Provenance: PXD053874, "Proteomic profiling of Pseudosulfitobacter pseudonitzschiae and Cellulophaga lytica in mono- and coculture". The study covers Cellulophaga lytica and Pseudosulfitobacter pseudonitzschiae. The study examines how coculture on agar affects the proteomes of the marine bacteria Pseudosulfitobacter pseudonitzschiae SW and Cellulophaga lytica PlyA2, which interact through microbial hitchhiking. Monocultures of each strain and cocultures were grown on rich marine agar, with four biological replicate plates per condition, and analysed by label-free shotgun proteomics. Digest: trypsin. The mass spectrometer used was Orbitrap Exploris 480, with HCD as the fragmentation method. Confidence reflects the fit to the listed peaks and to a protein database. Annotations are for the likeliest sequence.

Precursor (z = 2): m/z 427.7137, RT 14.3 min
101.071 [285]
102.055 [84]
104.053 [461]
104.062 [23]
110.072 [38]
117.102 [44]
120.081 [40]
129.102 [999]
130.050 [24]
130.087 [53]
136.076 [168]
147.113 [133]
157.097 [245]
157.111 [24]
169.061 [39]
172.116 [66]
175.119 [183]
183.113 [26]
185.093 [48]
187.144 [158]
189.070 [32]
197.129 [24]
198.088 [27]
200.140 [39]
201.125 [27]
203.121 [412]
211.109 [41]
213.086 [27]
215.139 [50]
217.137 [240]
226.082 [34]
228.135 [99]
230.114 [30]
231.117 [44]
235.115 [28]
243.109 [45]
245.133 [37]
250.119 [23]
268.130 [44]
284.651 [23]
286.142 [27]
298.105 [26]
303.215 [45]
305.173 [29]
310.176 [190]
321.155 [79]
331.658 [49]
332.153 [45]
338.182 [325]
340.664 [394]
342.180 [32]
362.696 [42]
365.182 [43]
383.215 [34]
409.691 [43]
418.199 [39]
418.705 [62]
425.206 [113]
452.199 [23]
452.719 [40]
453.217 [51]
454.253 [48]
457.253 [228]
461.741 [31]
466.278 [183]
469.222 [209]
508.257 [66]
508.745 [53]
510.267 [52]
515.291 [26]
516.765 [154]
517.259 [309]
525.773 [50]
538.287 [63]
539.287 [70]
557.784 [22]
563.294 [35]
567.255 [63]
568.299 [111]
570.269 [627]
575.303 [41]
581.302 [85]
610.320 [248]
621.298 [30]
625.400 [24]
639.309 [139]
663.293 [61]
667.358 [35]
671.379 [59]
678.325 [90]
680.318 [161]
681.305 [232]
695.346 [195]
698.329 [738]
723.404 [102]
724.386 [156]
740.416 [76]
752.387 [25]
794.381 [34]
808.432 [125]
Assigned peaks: 175.119 is y1 +R | 338.182 is y2 +Y | 469.222 is y3 +M | 570.269 is y4 +T | 698.329 is y5 +Q | 157.097 is b2 +GV | 321.155 is y2-NH3 | 452.199 is y3-NH3 | 681.305 is y5-NH3 | 340.664 is y5-H2O++ | 268.130 is b3-NH3 | 129.102 is a2 | 418.705 is precursor-H2O++ | 200.140 is VQ-CO internal | 228.135 is VQ internal | 230.114 is QT internal | 101.071 is Q immonium | 104.053 is M immonium | 136.076 is Y immonium
Suggested sequence: GVQTMYR
Est. probability: 0.99
Competing matches: none close
Modifications: none
Molecular formula: C36H59N11O11S
Calculated monoisotopic mass: 853.4116 Da
Error: +1.4 ppm
Explained intensity: 47%
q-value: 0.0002
Protein: Metal-dependent phosphohydrolase HD sub domain protein (Celly_1627, F0RAA7)
Location: 223-229
Taxon: Cellulophaga lytica
Precursor neutral mass: 853.413 Da
Looks chimeric with: MVQNLNDYRK, charge 3, m/z 427.55; its peaks: 147.113 is y1 | 231.117 is b2 | 303.215 is y2 | 466.278 is y3 | 581.302 is y4 | 695.346 is y5 | 808.432 is y6